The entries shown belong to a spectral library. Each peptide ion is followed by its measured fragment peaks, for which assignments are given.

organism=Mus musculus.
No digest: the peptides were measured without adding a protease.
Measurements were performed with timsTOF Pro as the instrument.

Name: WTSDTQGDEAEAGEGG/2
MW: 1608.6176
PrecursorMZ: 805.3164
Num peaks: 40
301.110 4 y4-H2O
319.122 10 y4
390.160 14 y5
444.169 5
458.185 5
490.190 5 b4
502.180 5
519.200 7 y6
537.204 8
573.219 10 b5-H2O
590.238 11 y7
591.231 17 b5
630.232 6
701.285 14 b6-H2O
719.290 31 b6
731.278 7
759.278 10 b7-NH3
787.318 5
796.305 6 parent-H2O++
807.190 5
807.438 6
873.321 11 b8-H2O
891.333 19 b8
986.371 5
1001.403 6
1002.382 8 b9-H2O
1020.386 21 b9
1055.400 7
1073.404 8 b10-H2O
1091.415 26 b10
1173.448 5
1192.464 6 a11
1202.454 25 b11-H2O
1220.462 56 b11
1273.489 5 b12-H2O
1291.495 37 b12
1348.517 26 b13
1433.531 8
1459.574 5
1608.683 100
Certainty: 99%